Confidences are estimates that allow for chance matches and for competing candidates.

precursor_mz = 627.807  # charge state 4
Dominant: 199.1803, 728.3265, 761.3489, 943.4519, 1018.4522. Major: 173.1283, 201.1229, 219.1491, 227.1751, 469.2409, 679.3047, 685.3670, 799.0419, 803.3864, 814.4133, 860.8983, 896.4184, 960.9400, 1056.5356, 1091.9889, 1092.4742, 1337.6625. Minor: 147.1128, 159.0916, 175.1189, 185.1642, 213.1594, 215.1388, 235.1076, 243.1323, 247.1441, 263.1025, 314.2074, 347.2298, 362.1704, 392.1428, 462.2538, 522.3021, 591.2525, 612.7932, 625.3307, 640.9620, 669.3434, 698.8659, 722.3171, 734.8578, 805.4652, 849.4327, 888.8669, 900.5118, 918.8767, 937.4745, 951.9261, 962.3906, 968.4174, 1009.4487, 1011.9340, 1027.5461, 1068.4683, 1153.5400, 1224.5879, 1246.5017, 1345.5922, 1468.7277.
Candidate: ILVFDEADHMLATDGFRDDSLK
Confidence in the match: confident, 99%
Modified residues: none
Monoisotopic mass: 2507.2002 Da
Cleavages seen: 16 of 21
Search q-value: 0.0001
Observed mass: 2507.199 Da
Order not shown by the fragments: T13-D14, G15-D18, S20-L21
Annotated peaks: 728.3265 y19+++, 761.3489 y20+++, 199.1803 a2, 1018.4522 y18++, 227.1751 b2, 679.3047 y18+++, 803.3864 y14++, 1091.9889 y19++, 173.1283 int SL-CO, 201.1229 int SL, 469.2409 y8++, 960.9400 y17++, 219.1491 int VF-CO, 799.0419 y21+++, 896.4184 y16++, 860.8983 y15++, 1337.6625 y12, 640.9620 y17+++, 185.1642 int LV-CO, 734.8578 y13++, 147.1128 y1, 347.2298 y3, 937.4745 y8, 1009.4487 y18-H2O++, 1224.5879 y11, 263.1025 int FD, 213.1594 int LV, 362.1704 int VFD, 392.1428 int FDE, 247.1441 int VF, 235.1076 int FD-CO, 669.3434 y12++, 612.7932 y11++, 1153.5400 y10, 462.2538 y4, 951.9261 y17-H2O++

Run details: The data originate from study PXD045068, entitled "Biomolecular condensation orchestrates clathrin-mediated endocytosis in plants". Sampled organism(s): Arabidopsis thaliana. Recorded for this sample: strain: PSB-D; material: cell suspension culture. The sample was digested using trypsin. Recorded on Q Exactive.